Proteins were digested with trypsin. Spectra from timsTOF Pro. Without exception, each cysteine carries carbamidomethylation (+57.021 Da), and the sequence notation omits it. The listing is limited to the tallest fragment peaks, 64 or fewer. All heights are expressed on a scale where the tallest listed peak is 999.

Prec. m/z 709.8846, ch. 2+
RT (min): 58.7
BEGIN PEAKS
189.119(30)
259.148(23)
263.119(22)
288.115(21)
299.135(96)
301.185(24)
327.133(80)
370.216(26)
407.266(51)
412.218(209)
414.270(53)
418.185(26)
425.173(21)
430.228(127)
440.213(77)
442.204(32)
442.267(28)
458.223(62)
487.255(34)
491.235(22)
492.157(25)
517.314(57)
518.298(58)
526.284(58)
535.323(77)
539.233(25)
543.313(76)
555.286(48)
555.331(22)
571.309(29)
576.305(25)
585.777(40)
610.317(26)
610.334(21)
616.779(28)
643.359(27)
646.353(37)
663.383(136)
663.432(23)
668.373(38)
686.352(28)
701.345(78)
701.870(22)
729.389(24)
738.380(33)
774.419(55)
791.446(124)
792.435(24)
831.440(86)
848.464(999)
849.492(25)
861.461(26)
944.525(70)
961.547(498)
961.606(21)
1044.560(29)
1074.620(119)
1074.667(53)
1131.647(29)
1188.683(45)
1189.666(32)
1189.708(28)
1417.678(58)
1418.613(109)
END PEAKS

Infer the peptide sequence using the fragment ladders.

Charge 2+ and m/z 709.8846 put the neutral mass of the precursor at 1417.755 Da.

The y ladder begins at 19.018 (water plus a proton) and is read from the C-terminus:
y 407.266: +388.248 = a stretch that the mass alone does not identify
y 535.323: +128.057 = Q
y 663.383: +128.060 = Q
y 791.446: +128.063 = Q
y 848.464: +57.018 = G
y 961.547: +113.083 = L/I
y 1074.620: +113.073 = L/I
y 1131.647: +57.027 = G
y 1188.683: +57.036 = G
Last y ion to whole peptide (MH+): 230.08 = possibly E + T (order not shown)

b series, N-terminal residue first, counted from a proton (1.007):
b 288.115: +287.108 = possibly T + W (order not shown)
b 458.223: +170.108 = possibly A + V, or G + L/I (order not shown)
b 571.309: +113.086 = L/I

The steps fix [230.08 Da]GGLLGQQQ[388.248 Da], where a mass stands for residues that they leave open. I and L are not distinguished.

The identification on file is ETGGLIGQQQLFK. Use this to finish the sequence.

230.08 = ET (calculated 230.090)
388.248 = LFK (calculated 388.247)
The peptide's calculated mass is 1417.757 Da.

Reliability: very strong, 99%
Peak identities: b3 288.115, b4-H2O 327.133, y3 407.266, a5 430.228, b5-H2O 440.213, int GQQQ 442.204, b5 458.223, y4-H2O 517.314, y4-NH3 518.298, y4 535.323, a6 543.313, b6 571.309, b7-H2O 610.317, y5-NH3 646.353, y5 663.383, b8-H2O 738.380, y6-NH3 774.419, y6 791.446, y7-NH3 831.440, y7 848.464, y8-NH3 944.525, y8 961.547, y9 1074.620, y10 1131.647, y11 1188.683